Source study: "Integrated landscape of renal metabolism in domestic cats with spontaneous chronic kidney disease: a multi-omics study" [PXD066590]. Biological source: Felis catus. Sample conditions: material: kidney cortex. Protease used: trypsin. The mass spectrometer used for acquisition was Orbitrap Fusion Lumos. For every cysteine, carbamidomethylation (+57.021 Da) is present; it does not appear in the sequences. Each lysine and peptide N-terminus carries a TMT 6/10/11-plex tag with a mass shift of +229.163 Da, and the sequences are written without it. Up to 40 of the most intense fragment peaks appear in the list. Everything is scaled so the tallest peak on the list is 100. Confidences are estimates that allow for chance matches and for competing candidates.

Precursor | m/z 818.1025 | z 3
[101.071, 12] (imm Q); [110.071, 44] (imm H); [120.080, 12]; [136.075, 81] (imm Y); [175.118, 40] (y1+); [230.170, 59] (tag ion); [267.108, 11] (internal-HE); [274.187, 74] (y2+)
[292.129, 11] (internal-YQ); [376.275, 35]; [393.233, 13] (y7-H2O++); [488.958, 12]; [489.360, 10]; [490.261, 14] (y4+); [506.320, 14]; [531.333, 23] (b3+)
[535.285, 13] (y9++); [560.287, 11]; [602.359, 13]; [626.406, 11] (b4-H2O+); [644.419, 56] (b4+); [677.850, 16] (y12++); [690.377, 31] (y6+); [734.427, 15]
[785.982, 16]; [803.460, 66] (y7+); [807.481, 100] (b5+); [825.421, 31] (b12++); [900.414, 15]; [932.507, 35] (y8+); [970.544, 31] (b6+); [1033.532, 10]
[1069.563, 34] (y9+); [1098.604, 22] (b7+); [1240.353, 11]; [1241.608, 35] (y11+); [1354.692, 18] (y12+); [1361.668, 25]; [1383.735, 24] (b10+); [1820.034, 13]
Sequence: ISTLYYQLGDHELSLSEVR - firm
Modifications: only the fixed ones
Calculated monoisotopic mass: 2451.2848 Da
Backbone bonds with an ion: 13 of 18
From protein: DnaJ homolog subfamily C member 3 (DNAJC3, A0ABI7Y6E4)
Species: Felis catus
Neutral mass: 2451.286 Da